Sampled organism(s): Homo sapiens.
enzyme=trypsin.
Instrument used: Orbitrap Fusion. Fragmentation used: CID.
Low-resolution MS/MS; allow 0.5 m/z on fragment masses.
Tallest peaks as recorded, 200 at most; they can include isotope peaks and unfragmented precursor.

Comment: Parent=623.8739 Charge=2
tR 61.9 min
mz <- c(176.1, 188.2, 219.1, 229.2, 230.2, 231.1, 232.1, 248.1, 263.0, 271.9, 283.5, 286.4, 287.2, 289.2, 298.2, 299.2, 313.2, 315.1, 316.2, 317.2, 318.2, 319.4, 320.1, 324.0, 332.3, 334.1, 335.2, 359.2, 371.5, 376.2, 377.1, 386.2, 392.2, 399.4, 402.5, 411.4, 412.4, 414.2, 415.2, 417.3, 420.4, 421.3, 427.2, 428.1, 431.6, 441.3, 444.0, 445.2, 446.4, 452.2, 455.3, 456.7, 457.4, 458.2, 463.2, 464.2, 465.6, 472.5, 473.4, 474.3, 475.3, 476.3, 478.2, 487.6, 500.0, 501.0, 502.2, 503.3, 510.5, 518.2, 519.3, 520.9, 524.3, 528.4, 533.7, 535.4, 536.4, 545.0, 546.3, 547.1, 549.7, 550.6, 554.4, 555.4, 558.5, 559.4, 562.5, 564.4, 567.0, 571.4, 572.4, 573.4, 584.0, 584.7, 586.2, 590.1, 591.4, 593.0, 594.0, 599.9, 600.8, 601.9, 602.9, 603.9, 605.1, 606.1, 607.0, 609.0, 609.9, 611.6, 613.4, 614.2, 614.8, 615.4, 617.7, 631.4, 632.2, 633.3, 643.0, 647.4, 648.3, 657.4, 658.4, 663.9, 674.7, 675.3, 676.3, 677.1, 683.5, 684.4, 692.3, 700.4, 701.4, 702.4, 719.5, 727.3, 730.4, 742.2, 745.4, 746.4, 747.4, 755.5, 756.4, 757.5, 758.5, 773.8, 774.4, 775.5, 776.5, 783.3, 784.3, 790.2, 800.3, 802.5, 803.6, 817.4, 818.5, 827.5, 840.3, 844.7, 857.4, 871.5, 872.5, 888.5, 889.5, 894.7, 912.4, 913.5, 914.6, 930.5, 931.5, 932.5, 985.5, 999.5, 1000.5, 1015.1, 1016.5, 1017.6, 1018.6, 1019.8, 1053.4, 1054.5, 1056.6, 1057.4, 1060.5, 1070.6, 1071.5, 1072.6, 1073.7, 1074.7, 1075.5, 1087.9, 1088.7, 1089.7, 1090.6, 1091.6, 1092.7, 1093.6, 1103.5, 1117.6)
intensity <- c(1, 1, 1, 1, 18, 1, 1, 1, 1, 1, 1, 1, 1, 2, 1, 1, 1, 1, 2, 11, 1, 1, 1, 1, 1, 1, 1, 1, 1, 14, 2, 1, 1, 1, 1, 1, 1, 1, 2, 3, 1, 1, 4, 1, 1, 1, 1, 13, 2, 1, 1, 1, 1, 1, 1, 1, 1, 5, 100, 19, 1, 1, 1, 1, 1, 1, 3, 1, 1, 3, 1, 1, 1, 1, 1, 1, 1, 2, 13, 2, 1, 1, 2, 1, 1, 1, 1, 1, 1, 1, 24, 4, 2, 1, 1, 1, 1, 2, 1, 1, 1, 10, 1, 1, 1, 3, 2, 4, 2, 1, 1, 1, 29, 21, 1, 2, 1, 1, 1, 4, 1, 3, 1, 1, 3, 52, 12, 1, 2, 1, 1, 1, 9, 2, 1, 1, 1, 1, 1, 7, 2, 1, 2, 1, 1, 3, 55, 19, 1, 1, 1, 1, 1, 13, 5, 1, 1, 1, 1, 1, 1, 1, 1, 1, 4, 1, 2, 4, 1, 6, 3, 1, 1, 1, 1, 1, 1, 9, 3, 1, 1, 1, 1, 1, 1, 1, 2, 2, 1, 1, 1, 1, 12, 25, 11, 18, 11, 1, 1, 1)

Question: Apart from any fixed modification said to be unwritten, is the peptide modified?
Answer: Yes. Modification list: a TMT 6/10/11-plex tag on the N-terminus and a TMT 6/10/11-plex tag on K7.

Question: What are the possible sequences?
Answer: [TMT6plex]-SQTEVPK[TMT6plex] (99%)

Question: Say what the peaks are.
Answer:
m/z 289.2: a1
m/z 317.2: b1
m/z 376.2: y1
m/z 377.1: y1 isotope
m/z 417.3: a2
m/z 427.2: b2-H2O
m/z 428.1: b2-H2O isotope
m/z 445.2: b2
m/z 446.4: b2 isotope
m/z 473.4: y2
m/z 474.3: y2 isotope
m/z 546.3: b3
m/z 547.1: b3 isotope
m/z 554.4: y3-H2O
m/z 555.4: y3-H2O isotope
m/z 572.4: y3
m/z 573.4: y3 isotope
m/z 614.8: precursor-H2O++
m/z 647.4: a4
m/z 657.4: b4-H2O
m/z 658.4: b4-H2O isotope
m/z 675.3: b4
m/z 676.3: b4 isotope
m/z 683.5: y4-H2O
m/z 684.4: y4-H2O isotope
m/z 701.4: y4
m/z 702.4: y4 isotope
m/z 746.4: a5
m/z 774.4: b5
m/z 775.5: b5 isotope
m/z 802.5: y5
m/z 803.6: y5 isotope
m/z 913.5: y6-NH3
m/z 914.6: y6-NH3 isotope
m/z 930.5: y6
m/z 931.5: y6 isotope

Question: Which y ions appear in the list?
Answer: y1, y2, y3, y4, y5 and y6.

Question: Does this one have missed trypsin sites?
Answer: Zero missed sites.

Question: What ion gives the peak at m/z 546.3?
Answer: m/z 546.3 corresponds to b3, i.e. the first 3 residues (SQT), charge 1+.